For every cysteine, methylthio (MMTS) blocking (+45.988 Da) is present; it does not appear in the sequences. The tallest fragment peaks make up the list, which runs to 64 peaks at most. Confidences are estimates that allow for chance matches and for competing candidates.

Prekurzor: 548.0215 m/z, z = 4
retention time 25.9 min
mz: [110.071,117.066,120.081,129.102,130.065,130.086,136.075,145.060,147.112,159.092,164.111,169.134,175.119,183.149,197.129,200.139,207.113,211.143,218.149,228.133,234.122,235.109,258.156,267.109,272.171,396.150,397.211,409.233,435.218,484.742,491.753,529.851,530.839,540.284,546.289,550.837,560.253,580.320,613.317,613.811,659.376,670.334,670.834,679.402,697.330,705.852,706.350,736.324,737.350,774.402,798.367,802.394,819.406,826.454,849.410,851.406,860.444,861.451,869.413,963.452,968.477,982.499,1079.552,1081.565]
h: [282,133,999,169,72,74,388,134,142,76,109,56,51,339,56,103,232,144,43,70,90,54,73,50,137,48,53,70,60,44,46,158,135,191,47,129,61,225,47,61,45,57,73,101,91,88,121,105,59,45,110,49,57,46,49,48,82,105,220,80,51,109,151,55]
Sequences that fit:
#1 GSEEHPVINFPLATHYSYK [firm, 99%]
PTMs: none; Molecular formula: C101H145N25O30; Matched intensity: 60%; Bond coverage: 10 of 18; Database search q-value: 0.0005; Measured neutral mass: 2188.057 Da
Assigned peaks:
H immonium: 110.071
a2: 117.066
F immonium: 120.081
y1-18: 129.102
y1-17: 130.086
Y immonium: 136.075
b2: 145.060
y1: 147.112
int(PV-28): 169.134
int(PL-28): 183.149
int(PV): 197.129
int(IN-28): 200.139
int(PL): 211.143
int(IN): 228.133
int(EH): 267.109
int(EEH): 396.150
y3: 397.211
y8(2+): 491.753
y9(2+): 540.284
y10(2+): 613.811
y11(2+): 670.834
y5: 697.330
b7: 736.324
b8: 849.410
y7-18: 851.406
y7: 869.413
b9: 963.452
y8: 982.499
y9: 1079.552

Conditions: Digest: trypsin. Spectra were acquired by HCD fragmentation; the instrument was Orbitrap Exploris 480.